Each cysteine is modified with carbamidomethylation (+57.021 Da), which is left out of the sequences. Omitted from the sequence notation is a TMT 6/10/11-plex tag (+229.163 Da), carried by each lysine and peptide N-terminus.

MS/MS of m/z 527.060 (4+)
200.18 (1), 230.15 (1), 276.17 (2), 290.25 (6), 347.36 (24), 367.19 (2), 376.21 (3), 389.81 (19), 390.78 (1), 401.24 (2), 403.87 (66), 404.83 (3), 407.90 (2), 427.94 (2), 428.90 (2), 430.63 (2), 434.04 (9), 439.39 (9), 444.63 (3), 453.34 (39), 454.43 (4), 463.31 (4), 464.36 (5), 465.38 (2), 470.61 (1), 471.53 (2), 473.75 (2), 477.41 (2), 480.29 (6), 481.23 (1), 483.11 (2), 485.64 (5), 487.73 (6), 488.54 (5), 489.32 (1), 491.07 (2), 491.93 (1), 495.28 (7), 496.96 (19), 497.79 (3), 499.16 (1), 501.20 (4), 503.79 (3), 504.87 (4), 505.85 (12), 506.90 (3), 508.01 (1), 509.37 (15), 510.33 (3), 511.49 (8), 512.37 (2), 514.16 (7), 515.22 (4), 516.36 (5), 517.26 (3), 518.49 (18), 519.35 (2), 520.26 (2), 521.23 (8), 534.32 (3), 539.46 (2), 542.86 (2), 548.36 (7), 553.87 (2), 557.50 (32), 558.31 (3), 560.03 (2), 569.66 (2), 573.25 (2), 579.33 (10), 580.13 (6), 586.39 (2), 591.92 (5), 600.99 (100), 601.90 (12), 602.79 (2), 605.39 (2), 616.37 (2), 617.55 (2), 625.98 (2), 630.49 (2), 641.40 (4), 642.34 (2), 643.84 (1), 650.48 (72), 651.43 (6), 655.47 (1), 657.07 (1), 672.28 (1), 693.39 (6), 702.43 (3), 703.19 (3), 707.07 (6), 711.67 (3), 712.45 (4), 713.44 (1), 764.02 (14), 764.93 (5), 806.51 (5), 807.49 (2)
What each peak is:
376.21 → y1 +K
463.31 → y2 +S
534.32 → y3 +A
557.50 → y9++
600.99 → y10++ +S
650.48 → y11++ +V
434.04 → y11+++
764.02 → y13++ +NI
480.29 → b2 +HI
579.33 → b3 +V
693.39 → b4 +N
347.36 → b4++
806.51 → b5 +I
403.87 → b5++
453.34 → b6++ +V
496.96 → b7++ +S
481.23 → b2 iso1
807.49 → b5 iso1
Peptide call: HIVNIVSGSLNHAASK
Est. probability: 99%
Mods: only the fixed ones
Intensity explained: 57%
Backbone bonds with an ion: 9 of 15
Protein match: Serine--tRNA ligase, cytoplasmic (Sars1, Q6P799)
Location: 360-375
Measured neutral mass: 2104.211 Da
Termini: one end was not made by the enzyme
Order taken from the database: H1-I2, G8-A13

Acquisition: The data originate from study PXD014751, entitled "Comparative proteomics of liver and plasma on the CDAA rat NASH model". Organism of origin: Rattus norvegicus. The sample: strain: Han Wistar (RjHan:WI); time: 12 weeks on diet; diet: CDAA and CSAA animals mixed in one TMT plex. Protease: trypsin. Setup: Orbitrap Fusion Lumos, CID. Fragment m/z values are accurate only to about 0.5.